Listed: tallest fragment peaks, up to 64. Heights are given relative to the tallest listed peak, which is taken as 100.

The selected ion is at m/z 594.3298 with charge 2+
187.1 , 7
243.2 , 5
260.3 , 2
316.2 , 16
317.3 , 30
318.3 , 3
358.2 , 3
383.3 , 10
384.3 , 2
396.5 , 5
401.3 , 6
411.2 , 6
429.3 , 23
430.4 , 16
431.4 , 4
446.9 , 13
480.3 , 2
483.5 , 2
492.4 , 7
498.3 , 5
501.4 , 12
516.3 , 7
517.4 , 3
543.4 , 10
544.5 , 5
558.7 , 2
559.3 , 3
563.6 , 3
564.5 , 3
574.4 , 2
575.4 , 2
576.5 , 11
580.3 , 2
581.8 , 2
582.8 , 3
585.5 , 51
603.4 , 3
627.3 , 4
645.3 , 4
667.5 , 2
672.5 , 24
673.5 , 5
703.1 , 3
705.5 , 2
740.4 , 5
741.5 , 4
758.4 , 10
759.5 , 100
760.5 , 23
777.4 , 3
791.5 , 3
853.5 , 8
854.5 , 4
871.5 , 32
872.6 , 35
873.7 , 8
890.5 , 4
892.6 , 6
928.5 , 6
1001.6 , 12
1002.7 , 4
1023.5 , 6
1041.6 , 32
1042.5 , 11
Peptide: ADELSELLGIK (very high)
Mods: none
Formula: C52H90N12O19
Calculated mass: 1186.6445 Da
Mass error: +0.4 ppm
Matched intensity: 82%
Order not fixed by the main ion series: A1-D2
Annotation:
m/z 187.1: b2
m/z 243.2: y2-17
m/z 260.3: y2
m/z 316.2: b3
m/z 317.3: y3
m/z 401.3: a4
m/z 411.2: b4-18
m/z 429.3: b4
m/z 430.4: y4
m/z 431.4: y4+i
m/z 498.3: b5-18
m/z 501.4: y9^2
m/z 516.3: b5
m/z 517.4: b5+i
m/z 543.4: y5
m/z 544.5: y5+i
m/z 585.5: p-18^2
m/z 627.3: b6-18
m/z 645.3: b6
m/z 672.5: y6
m/z 673.5: y6+i
m/z 740.4: b7-18
m/z 758.4: b7
m/z 759.5: y7
m/z 760.5: y7+i
m/z 853.5: b8-18
m/z 854.5: b8-18+i
m/z 871.5: b8
m/z 872.6: y8
m/z 873.7: y8+i
m/z 928.5: b9
m/z 1001.6: y9
m/z 1002.7: y9+i
m/z 1041.6: b10
m/z 1042.5: b10+i

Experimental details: The biological material was derived from Magallana gigas. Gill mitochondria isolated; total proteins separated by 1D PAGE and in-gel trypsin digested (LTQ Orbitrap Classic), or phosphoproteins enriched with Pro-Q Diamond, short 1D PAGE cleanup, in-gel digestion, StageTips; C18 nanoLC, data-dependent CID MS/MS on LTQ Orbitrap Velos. Recorded for this sample: material: gill mitochondria; extract: phosphoprotein-enriched mitochondrial proteins. The digesting enzyme was trypsin. Fragmentation | CID. Expect fragment mass errors of up to 0.5 m/z.